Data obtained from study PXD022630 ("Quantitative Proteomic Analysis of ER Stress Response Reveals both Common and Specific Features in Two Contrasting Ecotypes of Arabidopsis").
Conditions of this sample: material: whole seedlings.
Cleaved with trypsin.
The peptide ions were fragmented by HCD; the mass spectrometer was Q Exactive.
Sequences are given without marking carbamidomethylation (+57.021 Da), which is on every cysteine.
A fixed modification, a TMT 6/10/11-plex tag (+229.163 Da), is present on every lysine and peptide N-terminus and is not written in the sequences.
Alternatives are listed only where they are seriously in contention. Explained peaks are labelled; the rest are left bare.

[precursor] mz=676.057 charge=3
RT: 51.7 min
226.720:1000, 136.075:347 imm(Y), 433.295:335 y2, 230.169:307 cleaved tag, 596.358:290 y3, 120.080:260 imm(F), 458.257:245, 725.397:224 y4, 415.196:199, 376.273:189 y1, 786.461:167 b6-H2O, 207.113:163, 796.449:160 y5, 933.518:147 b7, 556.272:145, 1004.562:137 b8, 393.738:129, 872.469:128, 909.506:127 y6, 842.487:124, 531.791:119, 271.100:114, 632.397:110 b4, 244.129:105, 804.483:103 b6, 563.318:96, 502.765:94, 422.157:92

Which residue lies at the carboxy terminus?
Lysine (K)

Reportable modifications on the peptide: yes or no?
No modification to report.

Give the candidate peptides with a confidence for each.
GVVFATEALLAEYGK, near certain